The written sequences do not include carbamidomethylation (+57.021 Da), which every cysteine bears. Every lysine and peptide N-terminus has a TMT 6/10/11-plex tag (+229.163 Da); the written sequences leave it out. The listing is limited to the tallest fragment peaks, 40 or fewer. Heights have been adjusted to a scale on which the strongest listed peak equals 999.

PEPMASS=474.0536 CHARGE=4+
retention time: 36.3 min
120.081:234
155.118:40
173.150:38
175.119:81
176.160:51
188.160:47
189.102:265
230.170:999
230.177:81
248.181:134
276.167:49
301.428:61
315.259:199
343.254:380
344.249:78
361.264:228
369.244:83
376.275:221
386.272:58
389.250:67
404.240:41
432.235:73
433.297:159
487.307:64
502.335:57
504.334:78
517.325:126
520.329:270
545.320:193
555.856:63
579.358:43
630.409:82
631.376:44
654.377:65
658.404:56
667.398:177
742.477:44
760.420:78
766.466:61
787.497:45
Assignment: RPTSVKVFSGK, very high, 99%
Mods: only the fixed ones | Formula: C78[13C]12H152N19[15N]3O21 | Calculated monoisotopic mass: 1892.1816 Da | Precursor error: +1.9 ppm | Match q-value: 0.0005 | Species: Mus musculus | Order taken from the database: P2-K6
Explained peaks: 230.170 -> intact tag, 520.329 -> y3, 120.081 -> F immonium, 376.275 -> y1, 667.398 -> y4, 433.297 -> y2, 654.377 -> b4-NH3, 555.856 -> b6-NH3^2+, 766.466 -> y5, 386.272 -> b1

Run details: Organism: Mus musculus. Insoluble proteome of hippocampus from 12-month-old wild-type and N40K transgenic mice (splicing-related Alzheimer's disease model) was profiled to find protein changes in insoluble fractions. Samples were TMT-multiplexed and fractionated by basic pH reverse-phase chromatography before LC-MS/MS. Recorded for this sample: run type: fraction series; material: hippocampus; time: 12 months of age; extract: RIPA-insoluble fraction (8 M urea, 2% SDS); tmt mix: wild type and N40K transgenic; fraction: 33. Protease for the digest: trypsin. Acquisition details: instrument Q Exactive HF, fragmentation HCD.